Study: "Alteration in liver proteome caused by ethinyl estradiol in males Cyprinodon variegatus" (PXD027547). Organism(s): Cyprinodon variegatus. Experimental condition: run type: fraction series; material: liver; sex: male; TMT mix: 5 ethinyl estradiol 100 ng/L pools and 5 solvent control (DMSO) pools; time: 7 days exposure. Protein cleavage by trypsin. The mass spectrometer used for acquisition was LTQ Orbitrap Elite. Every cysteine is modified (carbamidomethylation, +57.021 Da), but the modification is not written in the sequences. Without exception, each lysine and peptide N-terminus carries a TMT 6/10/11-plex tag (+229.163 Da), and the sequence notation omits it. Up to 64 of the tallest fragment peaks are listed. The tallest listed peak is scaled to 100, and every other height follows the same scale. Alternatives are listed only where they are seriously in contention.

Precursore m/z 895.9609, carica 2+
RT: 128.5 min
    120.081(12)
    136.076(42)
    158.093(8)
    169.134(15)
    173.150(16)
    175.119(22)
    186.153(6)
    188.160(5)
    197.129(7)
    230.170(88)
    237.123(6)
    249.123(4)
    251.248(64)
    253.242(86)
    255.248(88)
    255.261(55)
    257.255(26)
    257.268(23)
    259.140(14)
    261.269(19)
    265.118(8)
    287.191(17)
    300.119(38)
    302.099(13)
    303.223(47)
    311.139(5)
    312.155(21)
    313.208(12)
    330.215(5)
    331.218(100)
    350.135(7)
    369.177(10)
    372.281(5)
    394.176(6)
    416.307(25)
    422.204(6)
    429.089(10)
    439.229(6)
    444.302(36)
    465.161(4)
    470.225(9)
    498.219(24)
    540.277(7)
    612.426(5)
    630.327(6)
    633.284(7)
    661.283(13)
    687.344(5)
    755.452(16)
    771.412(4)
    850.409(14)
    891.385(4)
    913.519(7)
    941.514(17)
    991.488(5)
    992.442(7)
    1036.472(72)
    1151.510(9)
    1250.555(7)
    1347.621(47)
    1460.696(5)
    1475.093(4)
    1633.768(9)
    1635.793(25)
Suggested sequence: TIPVDGEYFTYTR
How sure: confident
Close rivals: none in contention
Share of listed intensity explained: 53%; Bonds covered: 9 of 12; Measured neutral mass: 1789.907 Da; Order not fixed by the main ion series: P3-V4, G6-E7, Y11-T12
Interpreted peaks:
120.081 imm. F
136.076 imm. Y
158.093 y1-NH3
175.119 y1
230.170 cleaved tag
259.140 y2-NH3
302.099 internal-DGE
303.223 a1
312.155 internal-PVD
331.218 b1
350.135 internal-GEY
369.177 internal-PVDG
416.307 a2
422.204 y3-NH3
439.229 y3
444.302 b2
465.161 internal-DGEY
498.219 internal-PVDGE
540.277 y4
661.283 internal-PVDGEY
687.344 y5
755.452 b5
850.409 y6
913.519 a7
941.514 b7
1036.472 y8
1151.510 y9
1347.621 y11
1460.696 y12